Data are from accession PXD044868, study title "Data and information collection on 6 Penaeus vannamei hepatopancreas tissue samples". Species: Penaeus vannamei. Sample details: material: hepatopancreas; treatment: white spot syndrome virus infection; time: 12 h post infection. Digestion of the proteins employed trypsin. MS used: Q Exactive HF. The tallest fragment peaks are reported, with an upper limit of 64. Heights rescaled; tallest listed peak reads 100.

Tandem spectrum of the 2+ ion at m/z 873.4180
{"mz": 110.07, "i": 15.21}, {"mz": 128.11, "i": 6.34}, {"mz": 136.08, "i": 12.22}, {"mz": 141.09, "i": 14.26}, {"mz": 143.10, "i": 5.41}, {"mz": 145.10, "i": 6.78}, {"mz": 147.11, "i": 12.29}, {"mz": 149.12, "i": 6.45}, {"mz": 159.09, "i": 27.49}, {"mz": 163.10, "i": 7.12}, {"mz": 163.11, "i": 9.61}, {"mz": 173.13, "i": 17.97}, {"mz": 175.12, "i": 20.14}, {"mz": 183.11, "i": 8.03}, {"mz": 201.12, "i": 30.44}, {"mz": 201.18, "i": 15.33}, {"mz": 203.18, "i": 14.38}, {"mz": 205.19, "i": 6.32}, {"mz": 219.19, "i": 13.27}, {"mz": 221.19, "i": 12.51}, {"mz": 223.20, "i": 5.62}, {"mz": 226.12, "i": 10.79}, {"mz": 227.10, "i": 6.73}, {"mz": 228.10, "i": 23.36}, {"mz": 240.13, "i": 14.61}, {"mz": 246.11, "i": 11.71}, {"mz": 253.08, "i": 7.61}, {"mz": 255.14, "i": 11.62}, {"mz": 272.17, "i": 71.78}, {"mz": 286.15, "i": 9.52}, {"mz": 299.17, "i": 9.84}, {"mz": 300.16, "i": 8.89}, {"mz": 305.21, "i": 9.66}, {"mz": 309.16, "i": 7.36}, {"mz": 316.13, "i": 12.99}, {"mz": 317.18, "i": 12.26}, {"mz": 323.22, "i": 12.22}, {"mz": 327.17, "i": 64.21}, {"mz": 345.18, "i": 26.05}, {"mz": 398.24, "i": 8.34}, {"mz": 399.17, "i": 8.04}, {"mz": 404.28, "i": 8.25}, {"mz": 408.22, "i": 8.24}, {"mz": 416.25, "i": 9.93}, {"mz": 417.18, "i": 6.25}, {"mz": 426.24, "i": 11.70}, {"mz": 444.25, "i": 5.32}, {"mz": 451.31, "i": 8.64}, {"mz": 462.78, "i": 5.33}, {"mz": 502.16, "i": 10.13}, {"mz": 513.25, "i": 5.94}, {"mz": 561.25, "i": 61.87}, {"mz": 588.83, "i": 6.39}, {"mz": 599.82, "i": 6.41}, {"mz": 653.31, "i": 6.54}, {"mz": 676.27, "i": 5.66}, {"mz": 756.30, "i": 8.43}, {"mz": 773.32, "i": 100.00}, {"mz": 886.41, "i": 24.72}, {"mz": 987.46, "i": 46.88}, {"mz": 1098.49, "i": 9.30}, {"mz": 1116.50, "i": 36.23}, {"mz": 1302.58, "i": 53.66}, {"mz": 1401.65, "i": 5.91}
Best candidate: VTGSVWETLPDC(+57.02)EPR
How sure: almost certain
Chemical formula: C75H116N20O26S
Theoretical neutral mass: 1744.8090 Da
Error: +7.1 ppm
Intensity explained: 72%
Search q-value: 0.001
Protein's organism: Penaeus vannamei
Measured neutral mass: 1744.821 Da
Residues the ladder does not order: V1-T2, G3-S4, C12-E13
Ion assignments: 159.09 [imm W], 173.13 [a2], 175.12 [y1], 183.11 [b2-H2O], 201.12 [b2], 227.10 [internal-EP], 228.10 [internal-TGS-H2O], 240.13 [b3-H2O], 246.11 [internal-TGS], 255.14 [y2-NH3], 272.17 [y2], 286.15 [internal-VW], 316.13 [internal-WE], 317.18 [a4], 327.17 [b4-H2O], 345.18 [b4], 399.17 [internal-WET-H2O], 416.25 [a5], 417.18 [internal-WET], 426.24 [b5-H2O], 444.25 [b5], 502.16 [internal-PDC(+57.02)E], 561.25 [y4], 676.27 [y5], 756.30 [y6-NH3], 773.32 [y6], 886.41 [y7], 987.46 [y8], 1098.49 [y9-H2O], 1116.50 [y9], 1302.58 [y10], 1401.65 [y11]